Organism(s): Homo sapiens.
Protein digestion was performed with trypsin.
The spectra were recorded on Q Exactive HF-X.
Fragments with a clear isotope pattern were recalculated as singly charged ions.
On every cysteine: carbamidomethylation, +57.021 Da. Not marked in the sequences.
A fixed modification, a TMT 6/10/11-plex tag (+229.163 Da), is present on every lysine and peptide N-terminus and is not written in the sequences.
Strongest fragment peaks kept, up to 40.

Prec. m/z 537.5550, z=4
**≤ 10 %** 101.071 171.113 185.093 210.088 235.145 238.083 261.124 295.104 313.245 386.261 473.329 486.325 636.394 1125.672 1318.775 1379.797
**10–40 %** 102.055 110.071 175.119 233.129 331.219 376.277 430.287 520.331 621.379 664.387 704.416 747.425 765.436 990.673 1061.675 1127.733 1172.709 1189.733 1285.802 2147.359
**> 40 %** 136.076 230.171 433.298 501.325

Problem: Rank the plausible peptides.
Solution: TVAYTEQKM[+15.9949]TSGK 0.99

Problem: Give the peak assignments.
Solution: 101.071 [imm(Q)]; 102.055 [imm(E)]; 136.076 [imm(Y)]; 171.113 [internal VA]; 230.171 [whole tag]; 331.219 [b1]; 376.277 [y1]; 430.287 [b2]; 433.298 [y2]; 473.329 [a3]; 486.325 [internal QK]; 501.325 [b3]; 520.331 [y3]; 621.379 [y4]; 636.394 [a4]; 664.387 [b4]; 704.416 [y5-CH4SO]; 747.425 [b5-H2O]; 765.436 [b5]; 1061.675 [y6-CH4SO]; 1125.672 [y6]; 1189.733 [y7-CH4SO]; 1318.775 [y8-CH4SO]; 1379.797 [b8]

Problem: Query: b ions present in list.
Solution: b1, b2, b3, b4, b5 and b8.

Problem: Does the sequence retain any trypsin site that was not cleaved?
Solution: 1, C-terminal to K8.

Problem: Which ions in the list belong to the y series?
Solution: y1, y2, y3, y4 and y6.